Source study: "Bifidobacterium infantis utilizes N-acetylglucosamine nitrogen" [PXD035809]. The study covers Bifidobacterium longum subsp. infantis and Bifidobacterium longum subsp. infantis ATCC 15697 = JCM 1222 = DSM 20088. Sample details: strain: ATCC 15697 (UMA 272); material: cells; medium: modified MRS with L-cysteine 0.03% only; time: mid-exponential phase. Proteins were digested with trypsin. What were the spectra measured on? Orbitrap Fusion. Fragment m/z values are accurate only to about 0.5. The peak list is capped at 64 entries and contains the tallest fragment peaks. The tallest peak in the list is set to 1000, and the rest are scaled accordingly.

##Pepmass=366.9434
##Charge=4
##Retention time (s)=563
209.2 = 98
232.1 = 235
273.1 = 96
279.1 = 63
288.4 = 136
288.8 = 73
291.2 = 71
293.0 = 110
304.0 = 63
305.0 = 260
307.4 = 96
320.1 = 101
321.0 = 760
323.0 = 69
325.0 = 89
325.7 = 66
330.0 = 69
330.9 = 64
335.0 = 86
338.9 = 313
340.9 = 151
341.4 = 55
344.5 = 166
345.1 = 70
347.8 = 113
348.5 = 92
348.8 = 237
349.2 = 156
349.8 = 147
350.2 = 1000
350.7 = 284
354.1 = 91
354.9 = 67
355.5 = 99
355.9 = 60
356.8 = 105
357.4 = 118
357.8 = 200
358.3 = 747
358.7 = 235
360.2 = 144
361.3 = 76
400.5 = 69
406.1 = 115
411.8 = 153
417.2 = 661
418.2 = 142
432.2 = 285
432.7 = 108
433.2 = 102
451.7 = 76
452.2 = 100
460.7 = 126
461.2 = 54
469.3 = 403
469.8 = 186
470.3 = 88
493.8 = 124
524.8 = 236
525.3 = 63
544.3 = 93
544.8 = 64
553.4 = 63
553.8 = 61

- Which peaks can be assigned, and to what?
  232.1 y2 | 360.2 y3 | 417.2 y4 | 432.2 b9++ | 460.7 b10++ | 524.8 b11++ | 350.2 b4-H2O or b11+++ | 418.2 y4 isotope

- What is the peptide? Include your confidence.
  1. GGRPGRPGQGQGQGR [almost certain]

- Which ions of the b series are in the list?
  b9, b10 and b11.

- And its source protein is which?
  Translation initiation factor IF-2 (infB, B7GNA3, Bifidobacterium longum), residues 256 to 270.

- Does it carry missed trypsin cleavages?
  No.

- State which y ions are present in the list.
  y2, y3 and y4.